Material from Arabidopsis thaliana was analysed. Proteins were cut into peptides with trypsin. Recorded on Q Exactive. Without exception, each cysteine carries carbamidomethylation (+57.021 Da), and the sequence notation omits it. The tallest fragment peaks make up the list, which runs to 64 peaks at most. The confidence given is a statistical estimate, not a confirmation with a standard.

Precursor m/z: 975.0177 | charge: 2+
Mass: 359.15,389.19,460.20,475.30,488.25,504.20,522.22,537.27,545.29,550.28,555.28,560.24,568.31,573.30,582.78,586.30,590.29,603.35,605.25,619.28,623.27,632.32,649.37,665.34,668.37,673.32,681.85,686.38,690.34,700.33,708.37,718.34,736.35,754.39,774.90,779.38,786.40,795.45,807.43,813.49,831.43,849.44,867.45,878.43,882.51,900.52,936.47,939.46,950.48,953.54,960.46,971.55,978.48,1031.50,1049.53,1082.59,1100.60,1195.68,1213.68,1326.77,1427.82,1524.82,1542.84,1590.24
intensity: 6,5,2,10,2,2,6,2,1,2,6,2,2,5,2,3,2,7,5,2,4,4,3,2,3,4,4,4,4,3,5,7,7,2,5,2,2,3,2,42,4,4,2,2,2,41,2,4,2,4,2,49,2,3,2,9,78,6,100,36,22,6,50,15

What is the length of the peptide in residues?
It has 19 residues.

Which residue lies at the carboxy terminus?
K, that is, lysine.

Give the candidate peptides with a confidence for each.
YSGVDTLLEASPLQGATVK
Certainty: 99%

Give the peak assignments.
389.19 -> b4-H2O | 522.22 -> b5 | 568.31 -> internal PLQGAT | 603.35 -> y6 | 605.25 -> b6-H2O | 623.27 -> b6 | 718.34 -> b7-H2O | 736.35 -> b7 | 813.49 -> y8 | 831.43 -> b8-H2O | 849.44 -> b8 | 882.51 -> y9-H2O | 900.52 -> y9 | 950.48 -> a9 | 953.54 -> y10-H2O | 960.46 -> b9-H2O | 971.55 -> y10 | 978.48 -> b9 | 1031.50 -> b10-H2O | 1049.53 -> b10 | 1082.59 -> y11-H2O | 1100.60 -> y11 | 1195.68 -> y12-H2O | 1213.68 -> y12 | 1326.77 -> y13 | 1427.82 -> y14 | 1524.82 -> y15-H2O | 1542.84 -> y15

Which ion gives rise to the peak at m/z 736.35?
m/z 736.35 is b7: the first 7 residues (YSGVDTL), charge 1+.

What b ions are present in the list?
b5, b6, b7, b8, b9 and b10.